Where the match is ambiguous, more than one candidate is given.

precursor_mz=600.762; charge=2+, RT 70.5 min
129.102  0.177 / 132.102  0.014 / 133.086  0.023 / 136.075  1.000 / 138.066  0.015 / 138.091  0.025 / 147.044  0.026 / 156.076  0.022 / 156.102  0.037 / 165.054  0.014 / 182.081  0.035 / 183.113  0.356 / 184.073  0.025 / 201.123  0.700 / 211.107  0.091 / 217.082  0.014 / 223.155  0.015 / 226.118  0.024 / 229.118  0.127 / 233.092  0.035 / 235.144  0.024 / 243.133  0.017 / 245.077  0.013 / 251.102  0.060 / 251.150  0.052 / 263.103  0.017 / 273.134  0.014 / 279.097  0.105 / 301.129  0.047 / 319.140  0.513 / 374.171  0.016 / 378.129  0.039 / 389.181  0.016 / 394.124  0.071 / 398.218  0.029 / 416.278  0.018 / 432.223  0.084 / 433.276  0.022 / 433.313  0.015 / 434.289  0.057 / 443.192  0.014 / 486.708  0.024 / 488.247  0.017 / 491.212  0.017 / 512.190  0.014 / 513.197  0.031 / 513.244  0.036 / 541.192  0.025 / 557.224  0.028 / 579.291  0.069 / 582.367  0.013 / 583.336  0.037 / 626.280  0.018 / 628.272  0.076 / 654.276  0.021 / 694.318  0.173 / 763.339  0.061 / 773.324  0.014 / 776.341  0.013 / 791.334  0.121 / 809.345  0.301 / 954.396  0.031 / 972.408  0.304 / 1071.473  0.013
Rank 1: EVYDDFLHY, confident
PTMs: none
Elemental formula: C57H73N11O18
Theoretical neutral mass: 1199.5135 Da
Matched intensity: 75%
Backbone bonds with an ion: 8 of 8
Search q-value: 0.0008
Protein: Dipeptidyl peptidase 1 (CTSC, P53634)
Location: 375-383
Taxon: Homo sapiens
Residues the ladder does not order: none
Ions assigned:
129.102  0.177 n/a / 132.102  0.014 n/a / 133.086  0.023 n/a / 136.075  1.000 Imm-Y / 138.066  0.015 n/a / 138.091  0.025 n/a / 147.044  0.026 n/a / 156.076  0.022 n/a / 156.102  0.037 n/a / 165.054  0.014 n/a / 182.081  0.035 y1 / 183.113  0.356 n/a / 184.073  0.025 n/a / 201.123  0.700 a2 / 211.107  0.091 b2-H2O / 217.082  0.014 n/a / 223.155  0.015 LH-CO internal / 226.118  0.024 n/a / 229.118  0.127 b2 / 233.092  0.035 n/a / 235.144  0.024 n/a / 243.133  0.017 n/a / 245.077  0.013 n/a / 251.102  0.060 YD-CO internal / 251.150  0.052 LH internal / 263.103  0.017 DF internal / 273.134  0.014 n/a / 279.097  0.105 YD internal / 301.129  0.047 y2-H2O / 319.140  0.513 y2 / 374.171  0.016 b3-H2O / 378.129  0.039 DDF internal / 389.181  0.016 n/a / 394.124  0.071 YDD internal / 398.218  0.029 FLH internal / 416.278  0.018 n/a / 432.223  0.084 y3 / 433.276  0.022 n/a / 433.313  0.015 n/a / 434.289  0.057 n/a / 443.192  0.014 n/a / 486.708  0.024 y7++ / 488.247  0.017 n/a / 491.212  0.017 DDFL internal / 512.190  0.014 n/a / 513.197  0.031 n/a / 513.244  0.036 DFLH internal / 541.192  0.025 YDDF internal / 557.224  0.028 n/a / 579.291  0.069 y4 / 582.367  0.013 n/a / 583.336  0.037 n/a / 626.280  0.018 n/a / 628.272  0.076 n/a / 654.276  0.021 n/a / 694.318  0.173 y5 / 763.339  0.061 n/a / 773.324  0.014 n/a / 776.341  0.013 n/a / 791.334  0.121 y6-H2O / 809.345  0.301 y6 / 954.396  0.031 y7-H2O / 972.408  0.304 y7 / 1071.473  0.013 y8

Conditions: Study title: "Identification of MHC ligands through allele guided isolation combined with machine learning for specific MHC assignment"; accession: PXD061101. The sample analysed here came from Homo sapiens. The sample: strain: LP-1; material: cell line MHC class I immunopeptides; extract: 50% acetonitrile C18 elution. Enzyme field: none; sample not digested. Spectra were acquired by HCD fragmentation; the instrument was Q Exactive.